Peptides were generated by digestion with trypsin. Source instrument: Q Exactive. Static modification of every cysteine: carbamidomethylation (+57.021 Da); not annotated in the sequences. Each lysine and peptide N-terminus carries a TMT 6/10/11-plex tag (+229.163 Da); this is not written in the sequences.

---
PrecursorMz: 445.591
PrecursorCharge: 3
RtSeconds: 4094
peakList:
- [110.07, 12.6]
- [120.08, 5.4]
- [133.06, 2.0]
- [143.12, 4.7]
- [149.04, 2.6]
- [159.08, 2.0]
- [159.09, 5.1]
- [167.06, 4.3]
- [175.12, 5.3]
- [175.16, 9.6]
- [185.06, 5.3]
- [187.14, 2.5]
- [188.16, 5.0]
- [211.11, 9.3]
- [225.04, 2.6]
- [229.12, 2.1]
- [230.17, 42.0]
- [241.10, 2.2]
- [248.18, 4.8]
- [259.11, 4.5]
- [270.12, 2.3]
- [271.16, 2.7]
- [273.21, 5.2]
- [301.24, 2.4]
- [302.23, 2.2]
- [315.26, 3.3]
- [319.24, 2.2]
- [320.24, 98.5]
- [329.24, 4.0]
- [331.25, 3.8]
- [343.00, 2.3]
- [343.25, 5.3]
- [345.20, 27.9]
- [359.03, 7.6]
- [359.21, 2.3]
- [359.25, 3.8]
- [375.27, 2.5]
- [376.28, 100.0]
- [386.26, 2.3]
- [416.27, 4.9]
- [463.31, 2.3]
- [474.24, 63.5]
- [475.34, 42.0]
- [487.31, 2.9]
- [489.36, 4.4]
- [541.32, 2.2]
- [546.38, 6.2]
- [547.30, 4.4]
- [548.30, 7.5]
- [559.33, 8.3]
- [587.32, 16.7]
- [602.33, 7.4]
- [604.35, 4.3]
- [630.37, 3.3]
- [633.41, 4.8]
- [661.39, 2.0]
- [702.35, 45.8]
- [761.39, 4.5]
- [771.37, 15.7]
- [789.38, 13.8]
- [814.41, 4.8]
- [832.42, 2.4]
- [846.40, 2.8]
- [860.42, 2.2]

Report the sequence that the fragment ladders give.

At charge 3+, a precursor m/z of 445.591 gives a neutral mass of 1333.751 Da.

We read the y series from the C-terminus, starting from water plus a proton (19.018):
y1 376.28: +357.26 = K(+229.16)
y2 475.34: +99.06 = V
y3 546.38: +71.04 = A
y4 633.41: +87.03 = S
MH+ exceeds the last y ion by 701.35, corresponding to an unassigned stretch

The b ladder begins at 1.007 (a proton) and is read from the N-terminus:
b1 345.20: +344.19 = D with the terminal +229.16
b2 474.24: +129.04 = E
b3 587.32: +113.08 = L/I
b4 702.35: +115.03 = D
b5 789.38: +87.03 = S
b6 860.42: +71.04 = A
What remains between the final b ion and the whole peptide (MH+, less water)? 456.33 = possibly K(+229.16) + V (order not shown)

It matches DEIDSAVK, which is 1333.749 Da by calculation. These steps cannot tell L from I.

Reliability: 0.99
Matched peaks:
376.28	y(1)
474.24	b(2)
702.35	b(4)
230.17	whole tag
475.34	y(2)
345.20	b(1)
587.32	b(3)
771.37	b(5)-H2O
789.38	b(5)
559.33	a(3)
546.38	y(3)
633.41	y(4)
761.39	a(5)
359.25	y(1)-NH3
832.42	a(6)
860.42	b(6)
229.12	internal ID
159.08	internal SA